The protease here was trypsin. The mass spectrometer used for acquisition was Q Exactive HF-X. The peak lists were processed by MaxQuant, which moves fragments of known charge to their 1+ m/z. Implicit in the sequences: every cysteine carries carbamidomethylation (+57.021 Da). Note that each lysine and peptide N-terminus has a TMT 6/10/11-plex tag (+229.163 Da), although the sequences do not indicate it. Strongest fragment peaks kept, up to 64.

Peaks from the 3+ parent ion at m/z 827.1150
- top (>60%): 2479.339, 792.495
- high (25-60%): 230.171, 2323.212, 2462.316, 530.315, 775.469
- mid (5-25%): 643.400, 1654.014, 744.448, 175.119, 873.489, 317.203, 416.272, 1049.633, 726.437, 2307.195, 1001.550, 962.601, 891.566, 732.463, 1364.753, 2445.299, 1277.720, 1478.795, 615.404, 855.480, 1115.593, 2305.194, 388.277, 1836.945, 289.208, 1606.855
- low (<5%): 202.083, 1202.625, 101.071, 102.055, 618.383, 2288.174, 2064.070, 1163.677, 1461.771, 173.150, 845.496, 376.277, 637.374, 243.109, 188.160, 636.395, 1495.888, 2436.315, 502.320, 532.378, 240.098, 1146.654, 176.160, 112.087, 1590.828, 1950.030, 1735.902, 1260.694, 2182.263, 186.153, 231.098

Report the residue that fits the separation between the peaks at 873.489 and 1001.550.
The observed gap, 128.061, agrees with the residue mass of glutamine (Q), 128.059.

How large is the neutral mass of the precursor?
The expression (m/z − 1.00728) × 3 evaluates to 2478.323 Da.

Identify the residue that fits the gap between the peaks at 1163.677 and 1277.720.
Observed 114.043, residue mass 114.043, matched to asparagine (N).

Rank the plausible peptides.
{"SVNLTEQNSNNSAVPYKR": 0.99}

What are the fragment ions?
y1 175.119 | y2 532.378 | y4 792.495 | y5 891.566 | y6 962.601 | y7 1049.633 | y8 1163.677 | y9 1277.720 | y10 1364.753 | y11 1478.795 | y12 1606.855 | y13 1735.902 | y14 1836.945 | y15 1950.030 | y16 2064.070 | b1 317.203 | b2 416.272 | b3 530.315 | b4 643.400 | b5 744.448 | b6 873.489 | b7 1001.550 | b8 1115.593 | b9 1202.625 | y4-NH3 775.469 | y8-NH3 1146.654 | y9-NH3 1260.694 | y11-NH3 1461.771 | b5-H2O 726.437 | b6-H2O 855.480 | a1 289.208 | a2 388.277 | a3 502.320 | a4 615.404 | a6 845.496 | p 2479.339 | internal NS 202.083 | internal TE 231.098 | internal QN 243.109 | internal PYK 618.383 | Imm-Q 101.071 | Imm-E 102.055 | Imm-R-NH3 112.087 | whole tag 230.171